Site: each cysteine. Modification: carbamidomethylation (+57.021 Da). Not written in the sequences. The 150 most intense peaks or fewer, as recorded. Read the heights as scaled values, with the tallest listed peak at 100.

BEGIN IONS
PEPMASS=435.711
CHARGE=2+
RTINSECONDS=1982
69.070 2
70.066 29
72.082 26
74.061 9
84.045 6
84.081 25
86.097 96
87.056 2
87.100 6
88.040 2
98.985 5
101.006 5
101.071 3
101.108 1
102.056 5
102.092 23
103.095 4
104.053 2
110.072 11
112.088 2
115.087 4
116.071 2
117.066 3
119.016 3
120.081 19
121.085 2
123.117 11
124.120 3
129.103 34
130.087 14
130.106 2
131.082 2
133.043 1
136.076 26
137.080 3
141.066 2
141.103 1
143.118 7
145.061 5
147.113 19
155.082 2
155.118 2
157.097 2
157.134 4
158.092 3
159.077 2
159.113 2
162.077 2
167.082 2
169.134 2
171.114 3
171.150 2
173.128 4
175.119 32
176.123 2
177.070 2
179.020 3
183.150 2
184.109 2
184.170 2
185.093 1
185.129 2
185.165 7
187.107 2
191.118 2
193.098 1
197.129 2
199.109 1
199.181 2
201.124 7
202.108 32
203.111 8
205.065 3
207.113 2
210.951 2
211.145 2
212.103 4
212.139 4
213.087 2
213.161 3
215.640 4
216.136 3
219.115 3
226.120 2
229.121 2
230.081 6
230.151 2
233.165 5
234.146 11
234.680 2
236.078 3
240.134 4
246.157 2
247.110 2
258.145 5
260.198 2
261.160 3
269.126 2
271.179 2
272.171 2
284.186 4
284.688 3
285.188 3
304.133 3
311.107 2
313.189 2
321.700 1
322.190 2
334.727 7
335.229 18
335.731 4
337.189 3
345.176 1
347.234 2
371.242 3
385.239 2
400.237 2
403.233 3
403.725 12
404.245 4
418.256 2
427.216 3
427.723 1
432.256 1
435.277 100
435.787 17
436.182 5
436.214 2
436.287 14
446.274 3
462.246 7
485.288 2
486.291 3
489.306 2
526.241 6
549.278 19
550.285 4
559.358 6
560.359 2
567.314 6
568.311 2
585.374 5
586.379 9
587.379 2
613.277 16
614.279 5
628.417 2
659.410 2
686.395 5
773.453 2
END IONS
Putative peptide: SGISGFM[+15.9949]R
Conf.: high
Elemental formula: C36H59N11O12S; Calculated mass: 869.4065 Da; Backbone bonds with an ion: 4 of 7; Protein match: Heat shock protein 40 (Hsp, D8LIJ8); Protein positions: 468-475; Organism: Ectocarpus siliculosus; Order taken from the database: S1-G2, G5-M7
Assigned peaks: {"86.097": "immonium L/I", "87.100": "immonium L/I iso1", "104.053": "immonium M", "112.088": "immonium R-NH3", "117.066": "a2", "120.081": "immonium F", "121.085": "immonium F iso1", "145.061": "b2", "158.092": "y1-NH3", "175.119": "y1", "176.123": "y1 iso1", "230.151": "a3", "240.134": "b3-H2O", "258.145": "b3", "345.176": "b4", "462.246": "y4-CH4SO", "526.241": "y4", "549.278": "y5-CH4SO", "550.285": "y5-CH4SO iso1", "613.277": "y5", "614.279": "y5 iso1"}

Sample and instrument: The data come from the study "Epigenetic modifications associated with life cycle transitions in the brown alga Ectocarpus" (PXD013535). The biological source of the sample is Ectocarpus siliculosus. Recorded for this sample: strain: Ec32; material: histones from isolated nuclei; extract: acid-extracted histones, SDS-PAGE gel band, protease digest. The protease here was trypsin. The measurements used Q Exactive HF-X as the mass spectrometer and HCD for fragmentation.